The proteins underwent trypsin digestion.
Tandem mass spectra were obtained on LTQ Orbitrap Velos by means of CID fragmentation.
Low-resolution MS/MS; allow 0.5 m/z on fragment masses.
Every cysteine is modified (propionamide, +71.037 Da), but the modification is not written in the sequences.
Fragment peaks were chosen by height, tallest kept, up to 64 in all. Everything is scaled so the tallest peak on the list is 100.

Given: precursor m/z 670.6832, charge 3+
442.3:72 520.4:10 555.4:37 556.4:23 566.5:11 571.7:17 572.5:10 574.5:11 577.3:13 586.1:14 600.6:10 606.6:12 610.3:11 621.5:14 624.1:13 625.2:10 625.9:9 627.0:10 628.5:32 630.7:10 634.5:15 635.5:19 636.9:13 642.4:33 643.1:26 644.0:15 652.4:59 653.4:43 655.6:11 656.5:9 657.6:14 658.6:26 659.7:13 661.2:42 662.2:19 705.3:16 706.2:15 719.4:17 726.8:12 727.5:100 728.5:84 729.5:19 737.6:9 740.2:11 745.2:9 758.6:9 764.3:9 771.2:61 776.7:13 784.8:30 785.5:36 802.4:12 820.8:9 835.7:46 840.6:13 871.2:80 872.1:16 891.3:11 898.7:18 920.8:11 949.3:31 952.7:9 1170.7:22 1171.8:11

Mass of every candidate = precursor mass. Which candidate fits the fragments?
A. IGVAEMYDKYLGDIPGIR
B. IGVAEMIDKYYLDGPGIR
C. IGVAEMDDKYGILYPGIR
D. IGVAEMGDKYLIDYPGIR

The answer is A. Tally of matched b and y ions: 18 for A, 10 for B, 8 for C and 10 for D.

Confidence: 99%
Assignments: 442.3 = y4+, 555.4 = y5+, 566.5 = y10++, 586.1 = b10++, 624.1 = y11++, 642.4 = b11++, 705.3 = y12++, 727.5 = y7+, 764.3 = b7+, 771.2 = y13++, 784.8 = b14++, 835.7 = y14++, 840.6 = y8+, 871.2 = y15++, 920.8 = y16++, 949.3 = y17++, 1170.7 = b10+, 1171.8 = b10+ isotope